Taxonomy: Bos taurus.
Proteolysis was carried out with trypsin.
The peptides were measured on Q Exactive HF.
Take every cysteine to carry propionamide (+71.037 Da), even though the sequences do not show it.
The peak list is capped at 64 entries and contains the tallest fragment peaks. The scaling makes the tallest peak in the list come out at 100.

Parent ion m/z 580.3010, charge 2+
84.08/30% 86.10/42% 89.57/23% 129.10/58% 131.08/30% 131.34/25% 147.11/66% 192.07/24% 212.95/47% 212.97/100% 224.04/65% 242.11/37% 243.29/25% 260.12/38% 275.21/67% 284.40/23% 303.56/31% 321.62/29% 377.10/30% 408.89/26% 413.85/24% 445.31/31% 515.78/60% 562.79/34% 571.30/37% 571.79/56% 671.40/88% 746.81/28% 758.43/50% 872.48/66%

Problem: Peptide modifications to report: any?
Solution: Yes, specifically acetylation on the N-terminus.

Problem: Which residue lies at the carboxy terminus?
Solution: Lysine, written K.

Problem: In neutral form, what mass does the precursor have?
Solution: In daltons, 1158.587, from (m/z − 1.00728) × 2.

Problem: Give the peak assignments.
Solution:
* 84.08 = Imm-K-NH3
* 129.10 = y1-H2O+
* 147.11 = y1+
* 260.12 = a3+
* 275.21 = y2+
* 445.31 = y4+
* 515.78 = y10++
* 571.30 = p-H2O++
* 571.79 = p-NH3++
* 671.40 = y6+
* 758.43 = y7+
* 872.48 = y8+

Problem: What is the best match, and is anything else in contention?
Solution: [+42.0106]-SGTNSPEAVKK [firm, 99%]

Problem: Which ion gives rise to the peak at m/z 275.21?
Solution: m/z 275.21 is identified as y2+, representing the last 2 residues (KK), charge 1+.

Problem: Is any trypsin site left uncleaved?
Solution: 1, C-terminal to K10.

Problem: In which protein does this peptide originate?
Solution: Protein MON2 homolog (MON2, A0AAA9T6Y7), residues 2 to 12.